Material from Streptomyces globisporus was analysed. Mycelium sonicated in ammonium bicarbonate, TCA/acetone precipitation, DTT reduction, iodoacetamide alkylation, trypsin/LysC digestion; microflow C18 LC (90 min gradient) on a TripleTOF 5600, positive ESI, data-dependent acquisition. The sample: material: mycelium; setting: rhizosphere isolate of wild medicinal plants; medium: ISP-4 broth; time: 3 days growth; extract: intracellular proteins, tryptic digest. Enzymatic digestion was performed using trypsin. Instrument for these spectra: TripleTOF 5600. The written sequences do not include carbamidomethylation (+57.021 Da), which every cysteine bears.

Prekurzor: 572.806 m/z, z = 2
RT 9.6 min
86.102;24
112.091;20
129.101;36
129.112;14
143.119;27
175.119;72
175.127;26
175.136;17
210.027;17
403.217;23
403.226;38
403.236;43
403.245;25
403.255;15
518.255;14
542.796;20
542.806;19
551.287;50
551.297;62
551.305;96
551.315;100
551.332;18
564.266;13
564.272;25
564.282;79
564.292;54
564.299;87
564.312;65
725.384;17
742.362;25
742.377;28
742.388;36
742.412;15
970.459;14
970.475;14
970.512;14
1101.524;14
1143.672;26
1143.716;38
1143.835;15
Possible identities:
* [Carbamyl]-GIKREDVER - less likely, 30%
Observed mass: 1143.597 Da
What each peak is: 175.119 y1; 564.292 precursor-NH3^2; 403.226 y3; 742.388 b6; 129.112 imm R; 518.255 y4; 970.512 b8